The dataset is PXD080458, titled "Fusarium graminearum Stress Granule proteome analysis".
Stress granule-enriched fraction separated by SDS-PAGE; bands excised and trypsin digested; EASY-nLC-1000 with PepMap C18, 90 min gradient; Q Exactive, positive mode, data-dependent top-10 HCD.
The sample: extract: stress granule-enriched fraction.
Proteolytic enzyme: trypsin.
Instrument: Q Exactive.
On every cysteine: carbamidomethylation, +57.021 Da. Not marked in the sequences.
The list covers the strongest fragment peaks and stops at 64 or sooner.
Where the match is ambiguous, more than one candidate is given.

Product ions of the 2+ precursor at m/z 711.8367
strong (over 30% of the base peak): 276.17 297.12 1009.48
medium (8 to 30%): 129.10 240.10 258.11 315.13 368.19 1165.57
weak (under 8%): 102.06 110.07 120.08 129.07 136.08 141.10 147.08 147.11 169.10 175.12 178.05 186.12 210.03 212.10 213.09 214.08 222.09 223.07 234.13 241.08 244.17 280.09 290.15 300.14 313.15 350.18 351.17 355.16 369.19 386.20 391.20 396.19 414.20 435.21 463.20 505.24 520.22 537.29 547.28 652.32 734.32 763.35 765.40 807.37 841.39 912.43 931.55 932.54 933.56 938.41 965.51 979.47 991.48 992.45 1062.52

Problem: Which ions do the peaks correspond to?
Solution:
  175.12 y1
  276.17 y2
  391.20 y3
  547.28 y5
  841.39 y7
  912.43 y8
  1009.48 y9
  505.24 y9++
  1165.57 y11
  258.11 b2
  315.13 b3
  414.20 b4
  991.48 y9-H2O
  992.45 y9-NH3
  240.10 b2-H2O
  241.08 b2-NH3
  297.12 b3-H2O
  396.19 b4-H2O
  102.06 a1
  386.20 a4
  141.10 internal-PA-CO
  169.10 internal-PA
  300.14 internal-PAM
  463.20 internal-PAMY
  520.22 internal-PAMYG
  136.08 imm(Y)

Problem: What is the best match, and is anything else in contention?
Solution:
#1 EQGVPAMYGVDTR [0.99]

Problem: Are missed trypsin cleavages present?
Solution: None.